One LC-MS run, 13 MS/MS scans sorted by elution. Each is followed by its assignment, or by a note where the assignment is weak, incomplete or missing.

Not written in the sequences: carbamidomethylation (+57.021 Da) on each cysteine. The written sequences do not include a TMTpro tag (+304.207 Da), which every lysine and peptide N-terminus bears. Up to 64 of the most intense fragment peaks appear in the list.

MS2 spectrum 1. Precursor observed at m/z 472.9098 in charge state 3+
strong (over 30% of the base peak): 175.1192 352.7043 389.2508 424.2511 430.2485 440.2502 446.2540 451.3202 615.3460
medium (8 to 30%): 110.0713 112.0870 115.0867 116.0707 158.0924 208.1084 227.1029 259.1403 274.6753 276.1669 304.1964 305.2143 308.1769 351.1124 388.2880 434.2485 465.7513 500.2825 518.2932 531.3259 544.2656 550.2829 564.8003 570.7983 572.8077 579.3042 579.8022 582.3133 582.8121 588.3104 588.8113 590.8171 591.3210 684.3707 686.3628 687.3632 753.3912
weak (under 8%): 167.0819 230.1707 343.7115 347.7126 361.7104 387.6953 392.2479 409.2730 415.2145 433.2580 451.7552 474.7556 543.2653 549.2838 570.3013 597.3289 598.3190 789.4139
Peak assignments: {"y1 +R": 175.12, "y2 +T": 276.17, "y3 +L": 389.25, "y4 +E": 518.29, "y5 +P": 615.35, "y5^2+": 308.18, "b1 +S": 392.25, "b2^2+ +R": 274.68, "y1-NH3": 158.09, "y2-NH3": 259.14, "y4-H2O": 500.28, "y5-NH3": 598.32, "y6-H3PO4": 684.37, "b2-NH3": 531.33, "b4-H3PO4^2+": 352.70, "b6-H3PO4^2+": 465.75, "precursor-H3PO4^3+": 440.25, "internal PE": 227.10, "immonium R-NH3": 112.09, "cleaved tag": 305.21}
Assignment: SRSS(+79.97)PELTR
Reliability: highly likely
Mass error: -1.3 ppm
Explained intensity: 45%
Species: Homo sapiens
Termini: one end was not made by the enzyme
Order not fixed by the main ion series: S3-S4

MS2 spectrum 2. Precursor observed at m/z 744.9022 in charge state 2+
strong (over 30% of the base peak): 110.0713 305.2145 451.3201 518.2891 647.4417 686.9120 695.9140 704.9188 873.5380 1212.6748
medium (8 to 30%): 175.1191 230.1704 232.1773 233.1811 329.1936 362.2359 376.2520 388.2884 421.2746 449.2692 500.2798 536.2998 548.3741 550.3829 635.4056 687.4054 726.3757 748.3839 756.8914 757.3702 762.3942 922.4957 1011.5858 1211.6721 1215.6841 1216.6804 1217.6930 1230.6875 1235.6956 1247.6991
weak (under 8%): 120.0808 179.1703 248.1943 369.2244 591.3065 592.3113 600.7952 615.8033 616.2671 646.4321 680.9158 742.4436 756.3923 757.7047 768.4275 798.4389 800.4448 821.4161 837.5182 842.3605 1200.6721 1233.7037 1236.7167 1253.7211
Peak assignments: {"y1 +K": 451.32, "y2 +V": 550.38, "y3 +P": 647.44, "y5 +PE": 873.54, "b1 +G": 362.24, "b2 +S": 449.27, "b3 +S(+79.97)": 616.27, "b5 +PE": 842.36, "b3-H3PO4": 518.29, "a2": 421.27, "precursor-H3PO4^2+": 695.91, "cleaved tag": 305.21}
Assignment: GSS(+79.97)PEPVK
Reliability: almost certain
Mass error: +1.1 ppm
Explained intensity: 38%
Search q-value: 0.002
Species: Homo sapiens
Termini: one end was not made by the enzyme
Order not fixed by the main ion series: P4-E5

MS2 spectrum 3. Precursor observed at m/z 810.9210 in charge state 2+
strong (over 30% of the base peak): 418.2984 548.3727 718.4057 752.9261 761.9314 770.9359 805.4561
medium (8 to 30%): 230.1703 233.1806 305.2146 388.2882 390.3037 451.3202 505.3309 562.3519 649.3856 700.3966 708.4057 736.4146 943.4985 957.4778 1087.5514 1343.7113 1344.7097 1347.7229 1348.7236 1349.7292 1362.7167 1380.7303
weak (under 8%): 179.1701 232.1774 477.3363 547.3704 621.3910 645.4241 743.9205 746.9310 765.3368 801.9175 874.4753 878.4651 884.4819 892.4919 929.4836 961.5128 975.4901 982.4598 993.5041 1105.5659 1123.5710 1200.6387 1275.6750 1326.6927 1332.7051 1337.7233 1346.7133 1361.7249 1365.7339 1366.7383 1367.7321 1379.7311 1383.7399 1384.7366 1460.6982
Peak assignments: {"y1 +K": 451.32, "y2 +P": 548.37, "y3 +C": 708.41, "y4 +P": 805.46, "b1 +L": 418.30, "b2 +S": 505.33, "b3 +G": 562.35, "b4 +S": 649.39, "y5-H3PO4": 874.48, "y6-H3PO4": 961.51, "y8-H3PO4": 1105.57, "b5-H3PO4": 718.41, "b7-H3PO4": 975.49, "a1": 390.30, "a2": 477.34, "a4": 621.39, "precursor-H3PO4^2+": 761.93, "precursor-H2O^2+": 801.92, "cleaved tag": 305.21}
Assignment: LSGSS(+79.97)PCPK
Reliability: almost certain
Mass error: +2.2 ppm
Explained intensity: 51%
Species: Homo sapiens
Termini: one end was not made by the enzyme
Order not fixed by the main ion series: none

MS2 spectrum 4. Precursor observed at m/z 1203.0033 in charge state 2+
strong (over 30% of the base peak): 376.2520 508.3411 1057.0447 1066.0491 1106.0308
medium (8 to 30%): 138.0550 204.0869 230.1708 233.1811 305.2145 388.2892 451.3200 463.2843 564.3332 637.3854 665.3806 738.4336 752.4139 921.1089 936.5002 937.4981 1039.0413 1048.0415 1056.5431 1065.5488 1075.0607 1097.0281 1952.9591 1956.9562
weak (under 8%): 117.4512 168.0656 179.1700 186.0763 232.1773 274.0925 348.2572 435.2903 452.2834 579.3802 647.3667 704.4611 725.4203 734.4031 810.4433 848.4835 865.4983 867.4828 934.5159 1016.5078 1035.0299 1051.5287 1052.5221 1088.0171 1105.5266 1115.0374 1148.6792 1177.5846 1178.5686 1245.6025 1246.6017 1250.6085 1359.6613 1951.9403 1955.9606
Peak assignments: {"y1 +K": 451.32, "y2 +G": 508.34, "y3 +E": 637.39, "y4 +T": 738.43, "y5 +E": 867.48, "b1 +A": 376.25, "b2 +S": 463.28, "b3 +T": 564.33, "b4 +T": 665.38, "b5 +S": 752.41, "b6 +L": 865.50, "y6-H3PO4": 936.50, "y7-H3PO4": 1051.53, "b4-H2O": 647.37, "b5-H2O": 734.40, "b7-H3PO4": 934.52, "a1": 348.26, "a2": 435.29, "cleaved tag": 305.21}
Assignment: ASTTSLS(+79.97)GS(+79.97)DS(+79.97)ETEGK
Reliability: almost certain
Mass error: -2.6 ppm
Explained intensity: 31%
Species: Homo sapiens
Order not fixed by the main ion series: S7-S11

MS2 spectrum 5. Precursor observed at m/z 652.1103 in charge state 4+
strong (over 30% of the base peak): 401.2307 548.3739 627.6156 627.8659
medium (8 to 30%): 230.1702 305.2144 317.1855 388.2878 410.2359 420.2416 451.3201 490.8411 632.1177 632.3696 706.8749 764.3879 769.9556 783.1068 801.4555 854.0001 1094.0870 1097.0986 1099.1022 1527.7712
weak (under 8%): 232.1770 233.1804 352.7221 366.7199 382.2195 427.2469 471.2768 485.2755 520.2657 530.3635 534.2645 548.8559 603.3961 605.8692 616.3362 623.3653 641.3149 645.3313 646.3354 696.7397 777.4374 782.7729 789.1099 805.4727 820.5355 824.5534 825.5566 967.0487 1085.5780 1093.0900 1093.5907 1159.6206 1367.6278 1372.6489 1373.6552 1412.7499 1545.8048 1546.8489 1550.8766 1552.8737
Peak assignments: {"y1 +K": 451.32, "y2 +P": 548.37, "y3^2+ +K": 490.84, "y5^2+ +DD": 605.87, "y9^2+": 769.96, "y10^2+ +A": 805.47, "y11^2+ +P": 854.00, "y15^2+": 1093.59, "b1 +D": 420.24, "b3^2+ +GR": 317.19, "b4^2+ +V": 366.72, "b7^2+ +S(+79.97)PA": 534.26, "y2-H2O": 530.36, "b3-NH3": 616.34, "b5-H3PO4": 801.46, "b5-H3PO4^2+": 401.23, "b7-H3PO4^2+": 485.28, "b12-H3PO4": 1412.75, "b12-H3PO4^2+": 706.87, "b13-H3PO4": 1527.77, "b13-H3PO4^2+": 764.39, "precursor-H3PO4^4+": 627.62, "cleaved tag": 305.21, "precursor-H3PO4^4+ iso1": 627.87, "y15^2+ iso1": 1094.09}
Assignment: DGRVS(+79.97)PAGGTLDDKPK
Reliability: almost certain
Mass error: +1.0 ppm
Explained intensity: 62%
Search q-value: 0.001
Species: Homo sapiens
Termini: one end was not made by the enzyme
Order not fixed by the main ion series: G2-R3, G8-L11

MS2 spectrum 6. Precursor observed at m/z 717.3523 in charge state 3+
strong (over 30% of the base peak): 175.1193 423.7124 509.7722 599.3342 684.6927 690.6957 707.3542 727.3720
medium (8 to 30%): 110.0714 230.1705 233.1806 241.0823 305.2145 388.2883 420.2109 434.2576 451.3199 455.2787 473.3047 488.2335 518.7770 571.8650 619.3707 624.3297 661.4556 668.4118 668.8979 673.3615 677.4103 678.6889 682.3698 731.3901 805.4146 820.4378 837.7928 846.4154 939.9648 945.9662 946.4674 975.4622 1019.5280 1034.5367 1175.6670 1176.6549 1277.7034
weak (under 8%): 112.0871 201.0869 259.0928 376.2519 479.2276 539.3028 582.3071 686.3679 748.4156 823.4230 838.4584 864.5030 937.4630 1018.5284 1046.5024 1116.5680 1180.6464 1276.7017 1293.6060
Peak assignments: {"y1 +R": 175.12, "y5": 599.33, "b1 +A": 376.25, "b4 +ESD": 707.35, "b5 +L": 820.44, "b7 +VD": 1034.54, "b9^2+ +GR": 624.33, "y5-NH3": 582.31, "y7-H3PO4": 805.41, "y9-H3PO4": 1018.53, "y9-H3PO4^2+": 509.77, "y12-H3PO4^2+": 673.36, "b11-H3PO4^2+": 727.37, "precursor-H3PO4^3+": 684.69, "immonium H": 110.07, "immonium R-NH3": 112.09, "cleaved tag": 305.21}
Assignment: AESDLVDGRHS(+79.97)PPMVR
Reliability: highly likely
Mass error: +1.8 ppm
Explained intensity: 43%
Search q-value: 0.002
Species: Homo sapiens
Termini: one end was not made by the enzyme
Order not fixed by the main ion series: E2-D4, V6-D7, G8-R9, H10-S11, P12-V15

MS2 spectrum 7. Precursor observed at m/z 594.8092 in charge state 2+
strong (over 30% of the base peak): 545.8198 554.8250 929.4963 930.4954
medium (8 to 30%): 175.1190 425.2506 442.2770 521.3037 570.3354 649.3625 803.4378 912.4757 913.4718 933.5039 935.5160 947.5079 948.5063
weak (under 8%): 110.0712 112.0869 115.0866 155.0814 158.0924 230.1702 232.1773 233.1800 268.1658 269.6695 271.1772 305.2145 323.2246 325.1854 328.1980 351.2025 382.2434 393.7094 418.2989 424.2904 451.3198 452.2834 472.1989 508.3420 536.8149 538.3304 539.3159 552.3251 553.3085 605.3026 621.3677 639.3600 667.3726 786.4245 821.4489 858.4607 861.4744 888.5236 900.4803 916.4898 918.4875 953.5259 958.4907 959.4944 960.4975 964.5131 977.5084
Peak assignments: {"y1 +R": 175.12, "y4 +PGL": 442.28, "y5 +Q": 570.34, "b1 +F": 452.28, "y1-NH3": 158.09, "y2-NH3": 271.18, "y3-NH3": 328.20, "y4-NH3": 425.25, "y5-NH3": 553.31, "y6-H3PO4": 639.36, "b2-H3PO4": 521.30, "b3-H3PO4": 649.36, "b5-H3PO4": 803.44, "a1": 424.29, "precursor-H3PO4^2+": 545.82, "internal PGL": 268.17, "immonium R-NH3": 112.09, "cleaved tag": 305.21}
Assignment: FS(+79.97)QPGLR
Reliability: almost certain
Mass error: +1.2 ppm
Explained intensity: 37%
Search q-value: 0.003
Species: Homo sapiens
Termini: one end was not made by the enzyme
Order not fixed by the main ion series: P4-L6

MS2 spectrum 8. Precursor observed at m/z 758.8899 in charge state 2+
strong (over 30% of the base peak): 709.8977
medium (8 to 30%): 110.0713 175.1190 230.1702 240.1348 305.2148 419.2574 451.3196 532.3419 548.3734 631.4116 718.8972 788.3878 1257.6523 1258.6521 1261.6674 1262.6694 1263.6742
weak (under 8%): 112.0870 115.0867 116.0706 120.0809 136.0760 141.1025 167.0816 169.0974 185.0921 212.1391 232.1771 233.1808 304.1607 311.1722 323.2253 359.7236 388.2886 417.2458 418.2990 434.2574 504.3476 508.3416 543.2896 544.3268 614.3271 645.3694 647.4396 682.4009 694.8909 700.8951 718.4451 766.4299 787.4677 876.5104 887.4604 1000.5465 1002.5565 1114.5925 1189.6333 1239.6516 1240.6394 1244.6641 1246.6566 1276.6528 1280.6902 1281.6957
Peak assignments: {"y1 +R": 175.12, "y2 +E": 304.16, "y3 +L": 417.25, "b1 +N": 419.26, "b2 +I": 532.34, "b3 +V": 631.41, "b4 +S": 718.45, "b6 +SA": 876.51, "y5-H3PO4": 543.29, "y6-H3PO4": 614.33, "y8-H3PO4": 788.39, "y9-H3PO4": 887.46, "y10-H3PO4": 1000.55, "b5-H2O": 787.47, "b8-H3PO4": 1002.56, "a2": 504.35, "precursor-H3PO4^2+": 709.90, "immonium R-NH3": 112.09, "cleaved tag": 305.21}
Assignment: NIVSSAGS(+79.97)LER
Reliability: almost certain
Mass error: +2.2 ppm
Explained intensity: 40%
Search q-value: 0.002
Species: Homo sapiens
Termini: one end was not made by the enzyme
Order not fixed by the main ion series: S5-A6, G7-S8

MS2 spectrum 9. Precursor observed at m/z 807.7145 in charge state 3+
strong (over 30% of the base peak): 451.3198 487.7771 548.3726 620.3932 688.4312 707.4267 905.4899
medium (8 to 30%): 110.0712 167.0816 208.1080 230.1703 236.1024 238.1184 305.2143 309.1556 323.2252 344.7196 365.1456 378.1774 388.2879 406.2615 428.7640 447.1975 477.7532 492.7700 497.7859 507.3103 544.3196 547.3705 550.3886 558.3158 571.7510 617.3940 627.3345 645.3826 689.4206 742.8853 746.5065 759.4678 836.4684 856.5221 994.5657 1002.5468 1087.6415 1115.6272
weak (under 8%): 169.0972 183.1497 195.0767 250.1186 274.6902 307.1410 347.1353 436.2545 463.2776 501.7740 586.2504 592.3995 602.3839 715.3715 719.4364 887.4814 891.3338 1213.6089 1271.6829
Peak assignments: {"y1 +K": 451.32, "y2 +P": 548.37, "y2^2+": 274.69, "y3 +S(+79.97)": 715.37, "y6^2+ +PAA": 477.75, "b1 +T": 406.26, "b2 +T": 507.31, "b3 +L": 620.39, "b4 +S": 707.43, "b5 +E": 836.47, "b8 +S(+79.97)PL": 1213.61, "y3-H3PO4": 617.39, "y4-H3PO4": 688.43, "y4-H3PO4^2+": 344.72, "y5-H3PO4": 759.47, "y6-H3PO4": 856.52, "y6-H3PO4^2+": 428.76, "b3-H2O": 602.38, "b4-H2O": 689.42, "b6-H3PO4": 905.49, "b7-H3PO4": 1002.55, "b8-H3PO4": 1115.63, "a3": 592.40, "internal PA": 169.10, "cleaved tag": 305.21}
Assignment: TTLSES(+79.97)PLSS(+79.97)PAAS(+79.97)PK
Reliability: highly likely
Alternatives: TTLSES(+79.97)PLS(+79.97)SPAAS(+79.97)PK (less likely)
Too few site-determining ions to place the modification firmly.
Mass error: +1.7 ppm
Explained intensity: 56%
Species: Homo sapiens
Order not fixed by the main ion series: S6-L8, S9-S10, P11-A13

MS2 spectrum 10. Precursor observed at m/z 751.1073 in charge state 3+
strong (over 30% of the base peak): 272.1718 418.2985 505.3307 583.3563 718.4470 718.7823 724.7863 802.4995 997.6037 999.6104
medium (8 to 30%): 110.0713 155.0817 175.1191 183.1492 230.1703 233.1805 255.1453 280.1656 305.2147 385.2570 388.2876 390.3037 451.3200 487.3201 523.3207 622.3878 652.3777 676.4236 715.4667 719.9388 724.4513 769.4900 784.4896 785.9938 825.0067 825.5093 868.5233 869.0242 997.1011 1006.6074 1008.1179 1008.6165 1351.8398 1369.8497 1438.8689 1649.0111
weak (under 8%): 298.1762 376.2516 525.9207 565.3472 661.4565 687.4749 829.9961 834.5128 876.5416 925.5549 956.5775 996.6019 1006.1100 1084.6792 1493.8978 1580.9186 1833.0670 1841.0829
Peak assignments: {"y1 +R": 175.12, "y2 +P": 272.17, "y3 +I": 385.26, "y5 +PT": 583.36, "b1 +L": 418.30, "b2 +S": 505.33, "b4 +PL": 715.47, "b5 +S": 802.50, "b7 +PG": 956.58, "y2-NH3": 255.15, "y5-H2O": 565.35, "y6-H3PO4": 652.38, "y7-H3PO4": 1084.68, "y10-H3PO4": 1351.84, "y10-H3PO4^2+": 676.42, "y11-H3PO4": 1438.87, "y11-H3PO4^2+": 719.94, "y13-H3PO4": 1649.01, "y13-H3PO4^2+": 825.01, "y14-H3PO4^2+": 868.52, "b2-H2O": 487.32, "b5-H2O": 784.49, "b10-H3PO4^2+": 785.99, "b11-H3PO4^2+": 834.51, "a1": 390.30, "a4": 687.47, "precursor-H3PO4^3+": 718.45, "internal PG": 155.08, "internal SPL-H2O": 280.17, "internal SPL": 298.18, "cleaved tag": 305.21, "precursor-H3PO4^3+ iso1": 718.78, "y13-H3PO4^2+ iso1": 825.51, "y14-H3PO4^2+ iso1": 869.02}
Assignment: LSPLSPGIKS(+79.97)PTIPR
Reliability: almost certain
Mass error: +0.1 ppm
Explained intensity: 68%
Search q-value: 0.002
Species: Homo sapiens
Termini: one end was not made by the enzyme
Order not fixed by the main ion series: P3-L4, P6-G7, I8-S10, P11-T12

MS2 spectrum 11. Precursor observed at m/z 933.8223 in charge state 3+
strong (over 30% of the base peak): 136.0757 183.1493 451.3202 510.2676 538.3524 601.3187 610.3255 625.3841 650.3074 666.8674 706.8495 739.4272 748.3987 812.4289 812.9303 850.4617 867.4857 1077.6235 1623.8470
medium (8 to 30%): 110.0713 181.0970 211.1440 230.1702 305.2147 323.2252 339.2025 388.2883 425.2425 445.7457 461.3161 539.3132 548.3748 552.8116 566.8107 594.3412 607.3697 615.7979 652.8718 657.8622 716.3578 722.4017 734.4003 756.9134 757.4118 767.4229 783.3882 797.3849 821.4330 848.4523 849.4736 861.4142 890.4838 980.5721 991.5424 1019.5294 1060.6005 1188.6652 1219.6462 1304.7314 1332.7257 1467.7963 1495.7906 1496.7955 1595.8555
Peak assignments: {"y1 +K": 451.32, "y2 +S": 538.35, "y3 +S": 625.38, "y4 +N": 739.43, "y5 +Q": 867.49, "y6 +L": 980.57, "y7 +P": 1077.62, "y7^2+": 539.31, "b1 +R": 461.32, "b7^2+": 615.80, "b10^2+ +SLY": 797.38, "b11^2+ +Q": 861.41, "y3-H2O": 607.37, "y4-NH3": 722.40, "y5-H2O": 849.47, "y5-NH3": 850.46, "y5-H2O^2+": 425.24, "y7-NH3": 1060.60, "y8-NH3": 1188.67, "y8-H2O^2+": 594.34, "b5-H3PO4": 890.48, "b5-H3PO4^2+": 445.75, "b6-H3PO4": 1019.53, "b6-H3PO4^2+": 510.27, "b7-H3PO4^2+": 566.81, "b8-H3PO4": 1219.65, "b8-H3PO4^2+": 610.33, "b8-H2O^2+": 650.31, "b9-H3PO4": 1332.73, "b9-H3PO4^2+": 666.87, "b9-H2O^2+": 706.85, "b10-H3PO4": 1495.79, "b10-H3PO4^2+": 748.40, "b11-H3PO4": 1623.85, "b11-H3PO4^2+": 812.43, "internal PL-CO": 183.15, "internal PL": 211.14, "internal QPL": 339.20, "immonium Y": 136.08, "cleaved tag": 305.21, "b11-H3PO4^2+ iso1": 812.93, "b10-H3PO4 iso1": 1496.80}
Assignment: RLSCS(+79.97)ELSLYQPLQNSSK isolated at M+1
Reliability: highly likely
Alternatives: RLS(+79.97)CSELSLYQPLQNSSK isolated at M+1 (less likely)
Too few site-determining ions to place the modification firmly.
Explained intensity: 78%
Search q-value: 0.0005
Species: Homo sapiens
Order not fixed by the main ion series: L2-L7, S8-Y10

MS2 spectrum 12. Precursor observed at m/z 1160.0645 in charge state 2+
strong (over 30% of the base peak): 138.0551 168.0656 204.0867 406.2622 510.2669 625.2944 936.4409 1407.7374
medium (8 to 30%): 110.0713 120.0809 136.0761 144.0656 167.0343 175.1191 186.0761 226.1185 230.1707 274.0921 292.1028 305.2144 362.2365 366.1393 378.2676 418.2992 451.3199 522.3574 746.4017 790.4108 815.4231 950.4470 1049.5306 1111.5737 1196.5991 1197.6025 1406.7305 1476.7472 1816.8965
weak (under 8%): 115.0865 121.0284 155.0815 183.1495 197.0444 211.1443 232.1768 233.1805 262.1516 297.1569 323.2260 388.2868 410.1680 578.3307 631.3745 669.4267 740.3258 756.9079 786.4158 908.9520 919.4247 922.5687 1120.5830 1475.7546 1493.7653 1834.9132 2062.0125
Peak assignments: {"y1 +R": 175.12, "y4 +TSF": 510.27, "y5 +D": 625.29, "y6 +D": 740.33, "y8 +PV": 936.44, "y9 +L": 1049.53, "y10 +F": 1196.60, "y12 +PI": 1406.73, "b1 +T": 406.26, "b3 +PQ": 631.37, "b4 +D": 746.40, "y8-NH3": 919.42, "y13-H3PO4": 1475.75, "b5-H3PO4": 815.42, "a1": 378.27, "immonium F": 120.08, "cleaved tag": 305.21, "y10 iso1": 1197.60, "y12 iso1": 1407.74}
Assignment: TPQDS(+79.97)PIFLPVDDTSFR
Reliability: almost certain
Mass error: -0.5 ppm
Explained intensity: 39%
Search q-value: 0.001
Species: Homo sapiens
Termini: one end was not made by the enzyme
Order not fixed by the main ion series: P2-Q3, P6-I7, P10-V11, T14-F16

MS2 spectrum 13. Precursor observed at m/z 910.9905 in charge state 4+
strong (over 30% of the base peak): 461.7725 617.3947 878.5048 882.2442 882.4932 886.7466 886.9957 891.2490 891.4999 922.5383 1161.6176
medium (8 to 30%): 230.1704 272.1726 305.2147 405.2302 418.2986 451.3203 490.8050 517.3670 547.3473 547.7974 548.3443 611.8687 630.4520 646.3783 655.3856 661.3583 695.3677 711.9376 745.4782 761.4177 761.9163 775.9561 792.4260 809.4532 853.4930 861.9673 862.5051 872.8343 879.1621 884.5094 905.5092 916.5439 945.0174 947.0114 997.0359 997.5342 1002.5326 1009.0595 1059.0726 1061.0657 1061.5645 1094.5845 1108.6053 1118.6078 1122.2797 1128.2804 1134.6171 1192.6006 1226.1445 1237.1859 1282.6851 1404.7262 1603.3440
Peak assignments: {"y2 +PR": 272.17, "y6": 809.45, "y6^2+": 405.23, "y7 +I": 922.54, "y7^2+": 461.77, "y9 +GD": 1094.58, "y9^2+": 547.80, "y11^2+ +LN": 661.36, "y13^2+ +VT": 761.42, "y18^2+": 997.04, "y19^2+ +Q": 1061.07, "y5-NH3": 695.37, "y6-NH3": 792.43, "y7-NH3": 905.51, "y20-H2O^2+": 1108.61, "b4-H3PO4^2+": 490.81, "b5-H3PO4^2+": 547.35, "b6-H3PO4^2+": 611.87, "b7-H3PO4^2+": 655.39, "b9-H3PO4^2+": 775.96, "cleaved tag": 305.21, "y13^2+ iso1": 761.92, "y18^2+ iso1": 997.53, "y19^2+ iso1": 1061.56}
Assignment: KSSS(+79.97)LESLQTAVAEVTLNGDIPFHRPR
Reliability: less likely
Alternatives: KS(+79.97)SSLESLQTAVAEVTLNGDIPFHRPR (less likely); KSS(+79.97)SLESLQTAVAEVTLNGDIPFHRPR (less likely)
Too few site-determining ions to place the modification firmly.
Species: Homo sapiens

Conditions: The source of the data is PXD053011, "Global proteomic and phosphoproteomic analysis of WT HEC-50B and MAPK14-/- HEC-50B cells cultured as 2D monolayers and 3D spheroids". The sample was taken from Homo sapiens. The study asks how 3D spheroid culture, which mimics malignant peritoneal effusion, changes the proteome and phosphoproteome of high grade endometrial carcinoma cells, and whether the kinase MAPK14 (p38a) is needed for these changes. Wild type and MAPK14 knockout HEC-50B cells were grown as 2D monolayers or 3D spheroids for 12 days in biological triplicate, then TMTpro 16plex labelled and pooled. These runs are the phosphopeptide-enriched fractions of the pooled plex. Enzymatic digestion was performed using trypsin. Instrument: Orbitrap Exploris 480, HCD.